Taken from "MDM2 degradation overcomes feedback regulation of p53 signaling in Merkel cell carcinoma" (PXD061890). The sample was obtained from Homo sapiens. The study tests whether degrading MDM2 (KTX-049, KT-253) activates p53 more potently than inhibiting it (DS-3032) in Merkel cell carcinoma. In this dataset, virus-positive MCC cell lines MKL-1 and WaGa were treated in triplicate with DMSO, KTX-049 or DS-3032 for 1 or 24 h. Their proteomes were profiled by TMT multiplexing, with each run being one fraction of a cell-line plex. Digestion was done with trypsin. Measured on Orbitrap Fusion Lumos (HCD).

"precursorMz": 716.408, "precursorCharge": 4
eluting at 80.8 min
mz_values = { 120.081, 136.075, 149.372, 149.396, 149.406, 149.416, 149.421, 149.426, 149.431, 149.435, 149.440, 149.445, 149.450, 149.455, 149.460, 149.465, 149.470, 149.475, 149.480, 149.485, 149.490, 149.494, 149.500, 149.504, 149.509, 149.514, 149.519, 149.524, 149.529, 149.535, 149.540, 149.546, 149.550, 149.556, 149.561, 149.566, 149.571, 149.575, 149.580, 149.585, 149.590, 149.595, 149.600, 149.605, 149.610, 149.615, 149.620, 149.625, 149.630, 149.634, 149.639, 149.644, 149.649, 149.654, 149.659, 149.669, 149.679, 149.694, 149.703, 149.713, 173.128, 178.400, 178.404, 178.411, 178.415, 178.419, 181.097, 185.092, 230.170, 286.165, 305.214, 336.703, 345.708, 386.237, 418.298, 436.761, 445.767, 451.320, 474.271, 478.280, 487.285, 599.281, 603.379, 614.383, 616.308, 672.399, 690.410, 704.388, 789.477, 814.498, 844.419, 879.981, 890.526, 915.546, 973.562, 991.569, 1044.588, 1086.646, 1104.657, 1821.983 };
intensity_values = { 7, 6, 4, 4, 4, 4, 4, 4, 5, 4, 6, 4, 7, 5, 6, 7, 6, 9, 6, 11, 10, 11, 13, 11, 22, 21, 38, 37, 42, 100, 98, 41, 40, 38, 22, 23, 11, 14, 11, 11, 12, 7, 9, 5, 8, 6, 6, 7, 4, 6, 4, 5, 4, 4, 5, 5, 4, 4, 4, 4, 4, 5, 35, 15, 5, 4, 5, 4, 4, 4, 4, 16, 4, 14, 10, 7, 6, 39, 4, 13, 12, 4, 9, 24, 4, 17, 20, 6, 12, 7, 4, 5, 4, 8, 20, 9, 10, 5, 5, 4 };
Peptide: [+304.2071]-LGQSVTTIPTVGFNVETVTYK[+304.2071]
Estimated probability: 0.99
Other contenders: none
Formula: C118[13C]14H214N26[15N]4O39
Source protein: ADP-ribosylation factor 6 (ARF6, P62330)
Protein positions: 35-55
Residues the ladder does not order: G2-Q3, P9-V15, V18-T19
Peak labels:
451.320,y1
614.383,y2
690.410,b4
973.562,b7-H2O
672.399,b4-H2O
789.477,b5
1044.588,y6
418.298,b1
991.569,b7
603.379,b3
915.546,y5
814.498,y4
120.081,Imm-F
136.075,Imm-Y
879.981,y13²⁺
1086.646,b8-H2O
1104.657,b8
305.214,cleaved tag
890.526,b6